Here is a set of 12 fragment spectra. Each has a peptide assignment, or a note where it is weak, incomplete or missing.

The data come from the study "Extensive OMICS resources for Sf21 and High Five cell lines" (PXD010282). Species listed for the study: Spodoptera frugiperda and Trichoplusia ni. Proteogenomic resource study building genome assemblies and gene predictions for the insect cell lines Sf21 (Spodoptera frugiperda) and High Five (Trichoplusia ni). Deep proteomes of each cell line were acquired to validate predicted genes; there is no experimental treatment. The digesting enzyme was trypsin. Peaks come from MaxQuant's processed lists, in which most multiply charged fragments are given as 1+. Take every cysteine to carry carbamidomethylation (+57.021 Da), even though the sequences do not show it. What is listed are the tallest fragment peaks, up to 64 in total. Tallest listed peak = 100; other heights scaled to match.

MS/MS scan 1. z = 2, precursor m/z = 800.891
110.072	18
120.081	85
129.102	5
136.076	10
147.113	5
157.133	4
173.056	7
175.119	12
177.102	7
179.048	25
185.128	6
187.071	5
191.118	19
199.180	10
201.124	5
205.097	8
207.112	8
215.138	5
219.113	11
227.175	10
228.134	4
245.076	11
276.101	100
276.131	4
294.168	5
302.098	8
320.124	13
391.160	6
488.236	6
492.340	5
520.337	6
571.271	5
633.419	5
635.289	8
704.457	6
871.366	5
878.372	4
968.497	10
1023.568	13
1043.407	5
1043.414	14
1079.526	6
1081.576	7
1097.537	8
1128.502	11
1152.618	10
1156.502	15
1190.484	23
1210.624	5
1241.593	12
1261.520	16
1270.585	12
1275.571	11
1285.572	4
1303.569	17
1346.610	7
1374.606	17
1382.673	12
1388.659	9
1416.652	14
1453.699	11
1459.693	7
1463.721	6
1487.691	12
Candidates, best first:
1. LLLAFGDEGFED[-18.0106]HR	toss-up
2. LLLAFGDE[-18.0106]GFEDHR	long shot
3. LLLAFGDEGFE[-18.0106]DHR	long shot
4. LLLAFGD[-18.0106]EGFEDHR	long shot
Positional isomers that this scan does not fully resolve.
Observed mass: 1599.767 Da
Assigned peaks for the first candidate:
175.119 → y1
871.366 → y7
1043.414 → y9
1190.484 → y10
1261.520 → y11
1374.606 → y12
1487.691 → y13
227.175 → b2
294.168 → y2-18
199.180 → a2
302.098 → GDE internal
320.124 → FGD internal
391.160 → AFGD internal
110.072 → imm(H)
120.081 → imm(F)

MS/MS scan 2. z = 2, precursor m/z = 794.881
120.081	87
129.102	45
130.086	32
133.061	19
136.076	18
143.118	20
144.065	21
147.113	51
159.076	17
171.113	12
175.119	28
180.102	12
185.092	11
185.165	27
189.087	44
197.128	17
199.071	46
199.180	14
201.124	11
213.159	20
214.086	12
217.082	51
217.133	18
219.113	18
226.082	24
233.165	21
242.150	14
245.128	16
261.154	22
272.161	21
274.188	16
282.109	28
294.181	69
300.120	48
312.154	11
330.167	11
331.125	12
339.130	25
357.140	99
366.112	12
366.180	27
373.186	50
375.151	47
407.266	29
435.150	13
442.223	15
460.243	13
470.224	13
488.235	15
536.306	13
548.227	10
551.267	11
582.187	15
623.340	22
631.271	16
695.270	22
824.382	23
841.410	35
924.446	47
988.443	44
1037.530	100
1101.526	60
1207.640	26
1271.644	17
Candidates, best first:
1. DTTGILM[+15.9949]W[+31.9898]SEIFK	very likely
Explained intensity: 68%
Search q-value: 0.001
Observed mass: 1587.747 Da
Assigned peaks:
147.113 → y1
294.181 → y2
407.266 → y3
536.306 → y4
623.340 → y5
841.410 → y6
988.443 → y7
1101.526 → y8
551.267 → y8^2
1271.644 → y10
217.082 → b2
375.151 → b4
488.235 → b5
129.102 → y1-18
130.086 → y1-17
824.382 → y6-17
924.446 → y7-64
1037.530 → y8-64
1207.640 → y10-64
199.071 → b2-18
300.120 → b3-18
357.140 → b4-18
470.224 → b5-18
189.087 → a2
460.243 → a5
143.118 → GI-28 internal
159.076 → TG internal
171.113 → GI internal
272.161 → TGI internal
312.154 → SEI-18 internal
330.167 → SEI internal
366.112 → M[+15.9949]W[+31.9898] internal
435.150 → W[+31.9898]SE internal
582.187 → M[+15.9949]W[+31.9898]SE internal
120.081 → imm(F)

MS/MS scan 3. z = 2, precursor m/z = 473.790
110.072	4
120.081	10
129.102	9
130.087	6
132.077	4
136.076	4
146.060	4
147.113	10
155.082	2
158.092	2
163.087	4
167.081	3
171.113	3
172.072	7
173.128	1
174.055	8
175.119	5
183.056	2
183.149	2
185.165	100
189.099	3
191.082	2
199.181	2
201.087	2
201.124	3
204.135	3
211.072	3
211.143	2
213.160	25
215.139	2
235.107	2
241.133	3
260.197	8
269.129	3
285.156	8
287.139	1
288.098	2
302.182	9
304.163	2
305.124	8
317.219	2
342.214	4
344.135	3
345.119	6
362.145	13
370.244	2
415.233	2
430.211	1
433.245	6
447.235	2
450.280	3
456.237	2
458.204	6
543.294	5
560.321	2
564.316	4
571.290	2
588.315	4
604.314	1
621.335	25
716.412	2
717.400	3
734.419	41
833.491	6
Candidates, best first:
1. LVIGNW[+3.9949]LK	very likely
Explained intensity: 66%
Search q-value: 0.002
Observed mass: 945.565 Da
Assigned peaks:
147.113 → y1
260.197 → y2
564.316 → y4
621.335 → y5
734.419 → y6
833.491 → y7
213.160 → b2
129.102 → y1-18
130.087 → y1-17
433.245 → y3-17
604.314 → y5-17
717.400 → y6-17
185.165 → a2
171.113 → IG internal
172.072 → GN internal
285.156 → IGN internal
304.163 → W[+3.9949]L internal
305.124 → NW[+3.9949] internal
362.145 → GNW[+3.9949] internal

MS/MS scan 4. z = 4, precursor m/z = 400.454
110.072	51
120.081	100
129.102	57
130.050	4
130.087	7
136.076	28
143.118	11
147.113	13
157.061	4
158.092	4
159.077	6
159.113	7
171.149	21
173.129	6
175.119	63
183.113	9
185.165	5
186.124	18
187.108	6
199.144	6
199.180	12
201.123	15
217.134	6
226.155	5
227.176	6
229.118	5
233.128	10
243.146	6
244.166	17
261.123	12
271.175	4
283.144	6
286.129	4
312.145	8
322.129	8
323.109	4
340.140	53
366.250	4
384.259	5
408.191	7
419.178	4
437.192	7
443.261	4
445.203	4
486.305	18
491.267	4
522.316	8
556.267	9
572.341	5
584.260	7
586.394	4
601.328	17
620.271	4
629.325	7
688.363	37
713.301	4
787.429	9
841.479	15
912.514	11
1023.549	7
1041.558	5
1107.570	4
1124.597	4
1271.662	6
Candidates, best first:
1. HW[+15.9949]PFEVVSDGGKPK	likely
2. H[+15.9949]WPFEVVSDGGKPK	long shot
Positional isomers that this scan does not fully resolve.
Observed mass: 1597.787 Da
Assigned peaks for the first candidate:
147.113 → y1
244.166 → y2
486.305 → y5
601.328 → y6
688.363 → y7
787.429 → y8
340.140 → b2
437.192 → b3
584.260 → b4
713.301 → b5
129.102 → y1-18
130.087 → y1-17
226.155 → y2-18
322.129 → b2-18
419.178 → b3-18
312.145 → a2
556.267 → a4
159.113 → VS-28 internal
171.149 → VV-28 internal
186.124 → GK internal
187.108 → VS internal
199.144 → VV internal
201.123 → EV-28 internal
229.118 → EV internal
243.146 → GGK internal
110.072 → imm(H)
120.081 → imm(F)

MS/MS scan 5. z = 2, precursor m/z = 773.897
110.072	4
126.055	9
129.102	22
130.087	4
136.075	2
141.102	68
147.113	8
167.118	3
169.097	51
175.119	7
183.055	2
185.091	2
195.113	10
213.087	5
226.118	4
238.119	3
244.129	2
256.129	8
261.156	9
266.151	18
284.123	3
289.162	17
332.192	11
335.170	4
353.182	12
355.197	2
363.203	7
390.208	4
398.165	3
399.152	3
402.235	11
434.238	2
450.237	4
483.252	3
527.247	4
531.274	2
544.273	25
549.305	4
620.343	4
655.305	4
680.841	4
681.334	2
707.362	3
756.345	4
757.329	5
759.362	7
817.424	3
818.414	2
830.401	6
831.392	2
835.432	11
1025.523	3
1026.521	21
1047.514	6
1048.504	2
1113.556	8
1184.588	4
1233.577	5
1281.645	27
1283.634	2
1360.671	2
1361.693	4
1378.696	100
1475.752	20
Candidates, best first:
1. APPPASPVASQPDANK	near certain
Explained intensity: 80%
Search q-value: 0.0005
Observed mass: 1545.779 Da
Peptide ends: one end was not made by the enzyme
Assigned peaks:
147.113 → y1
261.156 → y2
332.192 → y3
544.273 → y5
759.362 → y7
830.401 → y8
1026.521 → y10
1113.556 → y11
1184.588 → y12
1281.645 → y13
1378.696 → y14
1475.752 → y15
169.097 → b2
266.151 → b3
363.203 → b4
434.238 → b5
129.102 → y1-18
130.087 → y1-17
244.129 → y2-17
527.247 → y5-17
655.305 → y6-17
680.841 → y14-18^2
681.334 → y14-17^2
141.102 → a2
167.118 → PP-28 internal
185.091 → SP internal
195.113 → PP internal
213.087 → PD internal
226.118 → QP internal
238.119 → PAS-18 internal
256.129 → PAS internal
284.123 → PDA internal
353.182 → PPAS internal
355.197 → ASPV internal
398.165 → PDAN internal
450.237 → PPPAS internal
549.305 → PPASPV internal

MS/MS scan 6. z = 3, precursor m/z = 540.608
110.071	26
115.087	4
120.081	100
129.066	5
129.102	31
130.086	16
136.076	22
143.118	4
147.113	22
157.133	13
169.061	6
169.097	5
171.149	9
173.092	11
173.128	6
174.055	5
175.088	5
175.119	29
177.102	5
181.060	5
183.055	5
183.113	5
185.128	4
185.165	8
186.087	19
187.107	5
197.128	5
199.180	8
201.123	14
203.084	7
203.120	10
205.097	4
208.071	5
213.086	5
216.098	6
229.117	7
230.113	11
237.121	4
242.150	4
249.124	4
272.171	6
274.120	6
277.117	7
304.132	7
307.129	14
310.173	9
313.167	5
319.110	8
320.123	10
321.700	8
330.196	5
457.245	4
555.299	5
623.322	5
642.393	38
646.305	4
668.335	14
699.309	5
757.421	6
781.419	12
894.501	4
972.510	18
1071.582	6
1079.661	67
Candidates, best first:
1. DGFEVVSQDPELKR via the M+1 peak	very likely
Explained intensity: 29%
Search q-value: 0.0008
From protein: Putative rRNA methyltransferase (LOC118266731, A0A2H1VBU3)
Observed mass: 1618.802 Da (M+1 peak)
Assigned peaks:
175.119 → y1
642.393 → y5
321.700 → y5^2
757.421 → y6
972.510 → y8
1071.582 → y9
320.123 → b3
120.081 → imm(F)

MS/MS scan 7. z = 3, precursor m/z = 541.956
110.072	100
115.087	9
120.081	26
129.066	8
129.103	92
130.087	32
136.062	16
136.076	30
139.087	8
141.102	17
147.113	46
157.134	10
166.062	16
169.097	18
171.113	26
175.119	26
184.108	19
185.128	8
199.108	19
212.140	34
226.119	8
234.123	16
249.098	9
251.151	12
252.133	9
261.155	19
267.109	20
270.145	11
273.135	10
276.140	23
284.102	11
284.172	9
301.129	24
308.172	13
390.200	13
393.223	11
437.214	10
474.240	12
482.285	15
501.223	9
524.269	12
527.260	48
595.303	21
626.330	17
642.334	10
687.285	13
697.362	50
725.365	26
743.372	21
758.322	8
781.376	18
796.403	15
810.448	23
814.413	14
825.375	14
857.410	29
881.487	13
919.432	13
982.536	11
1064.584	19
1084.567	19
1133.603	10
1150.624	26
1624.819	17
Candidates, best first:
1. M[+15.9949]KPTPATALAVHENK	near certain
Explained intensity: 64%
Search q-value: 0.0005
Observed mass: 1622.846 Da
Peptide ends: one end was not made by the enzyme
Assigned peaks:
147.113 → y1
261.155 → y2
390.200 → y3
527.260 → y4
626.330 → y5
697.362 → y6
810.448 → y7
881.487 → y8
982.536 → y9
1150.624 → y11
276.140 → b2
474.240 → b4
642.334 → b6
743.372 → b7
814.413 → b8
129.103 → y1-18
130.087 → y1-17
1133.603 → y11-17
212.140 → b2-64
725.365 → b7-18
796.403 → b8-18
141.102 → PA-28 internal
157.134 → AL-28 internal
169.097 → PA internal
171.113 → AV internal
185.128 → AL internal
199.108 → PT internal
249.098 → HE-18 internal
252.133 → TPA-18 internal
267.109 → HE internal
270.145 → TPA internal
308.172 → AVH internal
437.214 → AVHE internal
110.072 → imm(H)

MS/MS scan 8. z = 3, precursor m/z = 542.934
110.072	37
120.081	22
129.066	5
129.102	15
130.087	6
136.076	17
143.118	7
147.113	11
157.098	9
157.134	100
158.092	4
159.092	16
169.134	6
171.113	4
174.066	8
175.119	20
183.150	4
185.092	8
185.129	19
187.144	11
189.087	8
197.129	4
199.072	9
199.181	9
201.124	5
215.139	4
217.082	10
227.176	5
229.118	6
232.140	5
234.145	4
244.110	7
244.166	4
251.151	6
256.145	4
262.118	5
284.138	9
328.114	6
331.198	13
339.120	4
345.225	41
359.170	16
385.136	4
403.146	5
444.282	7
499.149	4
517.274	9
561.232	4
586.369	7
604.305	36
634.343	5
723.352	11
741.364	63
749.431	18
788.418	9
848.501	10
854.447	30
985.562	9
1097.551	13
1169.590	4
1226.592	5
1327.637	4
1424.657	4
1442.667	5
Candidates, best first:
1. AIDTEGWLHSGDIGR	near certain
Explained intensity: 63%
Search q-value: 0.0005
From protein: long-chain-fatty-acid--CoA ligase (SFRICE_003080, A0A2H1WBR3)
Observed mass: 1625.780 Da
Peptide ends: one end was not made by the enzyme
Assigned peaks:
175.119 → y1
232.140 → y2
345.225 → y3
517.274 → y5
604.305 → y6
741.364 → y7
854.447 → y8
1097.551 → y10
1226.592 → y11
1327.637 → y12
1442.667 → y13
185.129 → b2
158.092 → y1-17
723.352 → y7-18
1424.657 → y13-18
157.134 → a2
143.118 → IG-28 internal
171.113 → IG internal
189.087 → DT-28 internal
199.072 → DT-18 internal
201.124 → ID-28 internal
217.082 → DT internal
229.118 → ID internal
244.110 → GW internal
251.151 → LH internal
403.146 → DTEG internal
110.072 → imm(H)
159.092 → imm(W)

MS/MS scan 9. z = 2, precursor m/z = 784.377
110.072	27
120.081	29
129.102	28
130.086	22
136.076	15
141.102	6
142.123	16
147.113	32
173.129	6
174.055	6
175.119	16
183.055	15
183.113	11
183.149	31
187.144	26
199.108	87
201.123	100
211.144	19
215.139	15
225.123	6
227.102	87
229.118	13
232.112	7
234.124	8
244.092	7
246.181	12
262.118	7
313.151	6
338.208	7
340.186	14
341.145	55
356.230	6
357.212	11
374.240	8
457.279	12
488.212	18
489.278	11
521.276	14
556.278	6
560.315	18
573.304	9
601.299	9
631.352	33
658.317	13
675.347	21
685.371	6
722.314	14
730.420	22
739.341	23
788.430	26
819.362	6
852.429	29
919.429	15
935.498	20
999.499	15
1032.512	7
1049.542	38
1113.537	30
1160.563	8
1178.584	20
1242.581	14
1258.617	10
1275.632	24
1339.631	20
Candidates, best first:
1. DLPENFLW[+31.9898]M[+15.9949]QVK	very likely
Explained intensity: 54%
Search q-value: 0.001
Observed mass: 1566.739 Da
Assigned peaks:
147.113 → y1
246.181 → y2
374.240 → y3
521.276 → y4
739.341 → y5
852.429 → y6
999.499 → y7
1113.537 → y8
1242.581 → y9
1339.631 → y10
229.118 → b2
129.102 → y1-18
130.086 → y1-17
356.230 → y3-18
357.212 → y3-17
457.279 → y4-64
675.347 → y5-64
722.314 → y5-17
788.430 → y6-64
935.498 → y7-64
1049.542 → y8-64
1178.584 → y9-64
1275.632 → y10-64
201.123 → a2
340.186 → LPE internal
341.145 → PEN internal
488.212 → PENF internal
601.299 → PENFL internal
819.362 → PENFLW[+31.9898] internal
120.081 → imm(F)

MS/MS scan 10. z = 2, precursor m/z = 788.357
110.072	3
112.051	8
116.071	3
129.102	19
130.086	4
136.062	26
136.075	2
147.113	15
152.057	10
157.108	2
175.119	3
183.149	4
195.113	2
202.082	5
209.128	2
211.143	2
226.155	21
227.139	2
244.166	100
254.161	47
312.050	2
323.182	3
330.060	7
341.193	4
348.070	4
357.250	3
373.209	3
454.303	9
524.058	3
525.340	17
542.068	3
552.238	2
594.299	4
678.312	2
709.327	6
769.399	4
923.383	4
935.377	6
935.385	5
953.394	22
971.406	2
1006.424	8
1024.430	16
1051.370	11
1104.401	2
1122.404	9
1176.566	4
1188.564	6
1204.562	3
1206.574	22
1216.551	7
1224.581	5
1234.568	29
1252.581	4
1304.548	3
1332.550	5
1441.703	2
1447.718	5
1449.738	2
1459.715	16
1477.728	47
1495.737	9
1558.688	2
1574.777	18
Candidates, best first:
1. RPSPS[+79.9663]SDEDAPLPK	toss-up
2. RPSPSS[+79.9663]DEDAPLPK	toss-up
3. RPS[+79.9663]PSSDEDAPLPK	long shot
Positional isomers that this scan does not fully resolve.
Observed mass: 1574.699 Da
Assigned peaks for the first candidate:
147.113 → y1
244.166 → y2
357.250 → y3
454.303 → y4
525.340 → y5
254.161 → b2
341.193 → b3
1051.370 → b9
1122.404 → b10
1332.550 → b12
129.102 → y1-18
130.086 → y1-17
226.155 → y2-18
227.139 → y2-17
1224.581 → y12-98
1304.548 → y12-18
323.182 → b3-18
594.299 → b6-98
709.327 → b7-98
953.394 → b9-98
1024.430 → b10-98
1104.401 → b10-18
1234.568 → b12-98
183.149 → PL-28 internal
211.143 → PL internal

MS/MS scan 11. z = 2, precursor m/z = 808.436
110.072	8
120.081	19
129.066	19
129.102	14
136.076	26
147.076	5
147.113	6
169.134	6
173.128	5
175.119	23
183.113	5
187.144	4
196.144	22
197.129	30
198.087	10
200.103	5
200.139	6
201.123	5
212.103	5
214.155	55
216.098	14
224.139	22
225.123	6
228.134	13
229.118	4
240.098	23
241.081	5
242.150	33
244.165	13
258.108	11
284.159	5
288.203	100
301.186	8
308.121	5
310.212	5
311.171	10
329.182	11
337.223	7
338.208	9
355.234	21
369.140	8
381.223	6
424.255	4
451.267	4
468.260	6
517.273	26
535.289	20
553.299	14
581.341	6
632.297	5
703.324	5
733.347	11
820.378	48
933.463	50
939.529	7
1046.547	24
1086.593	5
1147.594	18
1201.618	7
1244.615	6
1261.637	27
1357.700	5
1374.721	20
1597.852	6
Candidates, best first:
1. QLLNTLLSTDNDIR	near certain
Explained intensity: 65%
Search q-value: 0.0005
Observed mass: 1614.857 Da
Peptide ends: one end was not made by the enzyme
Assigned peaks:
175.119 → y1
288.203 → y2
517.273 → y4
632.297 → y5
733.347 → y6
820.378 → y7
933.463 → y8
1046.547 → y9
1147.594 → y10
1261.637 → y11
1374.721 → y12
242.150 → b2
355.234 → b3
1244.615 → y11-17
1357.700 → y12-17
224.139 → b2-18
225.123 → b2-17
337.223 → b3-18
338.208 → b3-17
451.267 → b4-18
553.299 → b5-17
214.155 → a2
173.128 → LS-28 internal
183.113 → LS-18 internal
198.087 → NT-18 internal
200.139 → LN-28 internal
201.123 → LS internal
216.098 → NT internal
228.134 → LN internal
229.118 → DI internal
311.171 → LNT-18 internal
329.182 → LNT internal

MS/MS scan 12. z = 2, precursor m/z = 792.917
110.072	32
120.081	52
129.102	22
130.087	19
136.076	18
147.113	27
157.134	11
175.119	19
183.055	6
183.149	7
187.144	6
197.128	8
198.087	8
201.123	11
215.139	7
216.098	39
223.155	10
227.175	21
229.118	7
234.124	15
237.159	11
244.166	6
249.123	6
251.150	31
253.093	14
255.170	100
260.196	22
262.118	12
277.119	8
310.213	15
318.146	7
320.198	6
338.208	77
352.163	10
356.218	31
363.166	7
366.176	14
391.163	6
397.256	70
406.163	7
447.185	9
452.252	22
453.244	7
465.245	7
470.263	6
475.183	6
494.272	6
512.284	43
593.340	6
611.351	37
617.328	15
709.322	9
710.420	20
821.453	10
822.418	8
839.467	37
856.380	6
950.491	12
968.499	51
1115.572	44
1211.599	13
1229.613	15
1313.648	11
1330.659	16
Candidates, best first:
1. [+27.9949]-LLTNFEEVVDHLK	very likely
Explained intensity: 89%
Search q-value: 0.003
From protein: Metaxin-1 isoform X1 (LOC118274174, A0A9R0DC08)
Observed mass: 1583.819 Da
Assigned peaks:
147.113 → y1
260.196 → y2
397.256 → y3
512.284 → y4
611.351 → y5
710.420 → y6
839.467 → y7
968.499 → y8
1115.572 → y9
1229.613 → y10
1330.659 → y11
255.170 → b2
356.218 → b3
470.263 → b4
617.328 → b5
129.102 → y1-18
130.087 → y1-17
494.272 → y4-18
593.340 → y5-18
821.453 → y7-18
950.491 → y8-18
1211.599 → y10-18
1313.648 → y11-17
237.159 → b2-18
338.208 → b3-18
452.252 → b4-18
227.175 → a2
187.144 → LT-28 internal
197.128 → LT-18 internal
198.087 → TN-18 internal
201.123 → EV-28 internal
215.139 → LT internal
216.098 → TN internal
223.155 → HL-28 internal
229.118 → EV internal
234.124 → NF-28 internal
249.123 → FE-28 internal
251.150 → HL internal
253.093 → DH internal
262.118 → NF internal
277.119 → FE internal
352.163 → VDH internal
363.166 → TNF internal
366.176 → DHL internal
391.163 → NFE internal
406.163 → FEE internal
465.245 → VDHL internal
110.072 → imm(H)
120.081 → imm(F)